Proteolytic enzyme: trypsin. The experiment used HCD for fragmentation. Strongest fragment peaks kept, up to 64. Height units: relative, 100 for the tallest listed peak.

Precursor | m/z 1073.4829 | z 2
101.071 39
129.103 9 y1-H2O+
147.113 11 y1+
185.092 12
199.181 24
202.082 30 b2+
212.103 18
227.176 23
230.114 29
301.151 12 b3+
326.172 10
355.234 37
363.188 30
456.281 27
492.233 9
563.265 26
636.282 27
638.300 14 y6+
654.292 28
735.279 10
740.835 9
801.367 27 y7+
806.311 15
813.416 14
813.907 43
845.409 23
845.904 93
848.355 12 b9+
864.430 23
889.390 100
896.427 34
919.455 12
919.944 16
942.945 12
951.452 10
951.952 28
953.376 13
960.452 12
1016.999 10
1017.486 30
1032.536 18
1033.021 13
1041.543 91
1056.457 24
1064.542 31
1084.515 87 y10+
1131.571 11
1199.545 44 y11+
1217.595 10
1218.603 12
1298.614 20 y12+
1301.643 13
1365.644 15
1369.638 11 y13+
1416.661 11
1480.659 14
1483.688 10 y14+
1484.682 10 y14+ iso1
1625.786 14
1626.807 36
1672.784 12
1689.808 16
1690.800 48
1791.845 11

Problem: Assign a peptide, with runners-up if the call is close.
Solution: SNVSSGMNAVDPSVYTDTSSK (0.99)
Probable second peptide in the scan: LLQTPIDM[+15.9949]SLKPNDAESEK, 2+, precursor 1073.04. Ions: b2+ 227.176, b3+ 355.234, y3+ 363.188, b4+ 456.281, y4+ 492.233, y5+ 563.265, y8+ 889.390, y9+ 1017.486, y11+ 1217.595, y15+ 1689.808